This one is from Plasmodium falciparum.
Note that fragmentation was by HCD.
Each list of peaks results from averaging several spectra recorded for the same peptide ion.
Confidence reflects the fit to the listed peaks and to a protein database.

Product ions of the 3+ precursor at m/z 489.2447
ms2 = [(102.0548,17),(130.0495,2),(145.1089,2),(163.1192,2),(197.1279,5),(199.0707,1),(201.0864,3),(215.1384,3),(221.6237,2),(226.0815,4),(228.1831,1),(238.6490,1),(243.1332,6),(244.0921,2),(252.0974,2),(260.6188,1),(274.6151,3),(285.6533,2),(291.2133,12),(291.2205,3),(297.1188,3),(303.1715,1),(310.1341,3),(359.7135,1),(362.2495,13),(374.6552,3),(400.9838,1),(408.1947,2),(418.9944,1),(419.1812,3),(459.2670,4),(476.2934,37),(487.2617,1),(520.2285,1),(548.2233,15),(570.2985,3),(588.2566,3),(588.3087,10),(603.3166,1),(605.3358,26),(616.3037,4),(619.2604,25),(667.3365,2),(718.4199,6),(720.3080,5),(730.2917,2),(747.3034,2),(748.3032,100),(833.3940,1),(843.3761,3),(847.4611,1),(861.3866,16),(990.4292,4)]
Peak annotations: {"291.2133": "y1", "362.2495": "y2", "476.2934": "y3", "238.6490": "y3^2", "605.3358": "y4", "303.1715": "y4^2", "718.4199": "y5", "359.7135": "y5^2", "847.4611": "y6", "419.1812": "b2", "548.2233": "b3", "619.2604": "b4", "748.3032": "b5", "861.3866": "b6", "990.4292": "b7", "459.2670": "y3-17", "588.3087": "y4-17", "730.2917": "b5-18", "843.3761": "b6-18", "520.2285": "a3", "720.3080": "a5", "833.3940": "a6", "201.0864": "EA internal", "215.1384": "EI-28 internal", "226.0815": "EN-18 internal", "243.1332": "EI internal", "244.0921": "EN internal", "102.0548": "imm. E", "145.1089": "cleaved tag"}
Candidate: [iTRAQ4plex]-NC[Carbamidomethyl]EAEIENAK[iTRAQ4plex]
How sure: 99%
Next best: none close
Elemental formula: C54[13C]6H100N16[15N]2O22S | Calculated monoisotopic mass: 1464.7122 Da | Cleavages seen: 8 of 9 | Order not fixed by the main ion series: N1-C2